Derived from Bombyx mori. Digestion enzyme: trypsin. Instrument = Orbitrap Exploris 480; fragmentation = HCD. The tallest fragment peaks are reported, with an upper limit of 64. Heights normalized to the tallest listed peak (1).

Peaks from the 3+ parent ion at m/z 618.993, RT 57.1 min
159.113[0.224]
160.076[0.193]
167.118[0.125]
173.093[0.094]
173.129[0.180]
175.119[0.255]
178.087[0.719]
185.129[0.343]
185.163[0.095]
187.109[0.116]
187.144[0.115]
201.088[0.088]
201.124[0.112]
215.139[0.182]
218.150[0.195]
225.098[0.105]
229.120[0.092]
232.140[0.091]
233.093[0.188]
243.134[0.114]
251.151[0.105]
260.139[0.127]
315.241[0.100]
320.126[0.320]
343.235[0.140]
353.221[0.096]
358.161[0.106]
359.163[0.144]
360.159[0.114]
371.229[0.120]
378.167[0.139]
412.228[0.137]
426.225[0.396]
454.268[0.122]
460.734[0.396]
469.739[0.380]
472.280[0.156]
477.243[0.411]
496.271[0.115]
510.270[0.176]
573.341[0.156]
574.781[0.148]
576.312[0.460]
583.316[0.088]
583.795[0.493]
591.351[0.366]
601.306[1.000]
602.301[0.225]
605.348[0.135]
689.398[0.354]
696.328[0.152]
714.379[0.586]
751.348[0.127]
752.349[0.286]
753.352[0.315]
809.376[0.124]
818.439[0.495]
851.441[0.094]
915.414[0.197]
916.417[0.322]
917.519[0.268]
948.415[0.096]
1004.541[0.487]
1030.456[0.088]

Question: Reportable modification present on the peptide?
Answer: No modification to report.

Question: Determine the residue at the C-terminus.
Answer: Arginine, symbol R.

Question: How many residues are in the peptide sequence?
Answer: Length: 17 residues.

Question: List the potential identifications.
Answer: LRSEDIHSVEIVGGSTR, probability 99%

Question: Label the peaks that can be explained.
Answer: {"175.119": "y1", "358.161": "EDI internal", "426.225": "b7 2+", "460.734": "b8-H2O 2+", "469.739": "b8 2+", "477.243": "y5", "510.270": "b9-H2O 2+", "576.312": "y6", "583.795": "b10 2+", "689.398": "y7", "714.379": "b6", "818.439": "y8", "851.441": "b7", "1004.541": "y10"}

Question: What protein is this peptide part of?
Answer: 97 kDa heat shock protein (101745384, A0A8R2C6R9), residues 333 to 349.

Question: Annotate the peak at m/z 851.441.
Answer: The identity of the m/z 851.441 peak is b7: the first 7 residues (LRSEDIH), charge 1+.

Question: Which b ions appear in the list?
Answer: b6, b7, b8 and b10.

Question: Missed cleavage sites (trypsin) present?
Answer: n = 1; after R2.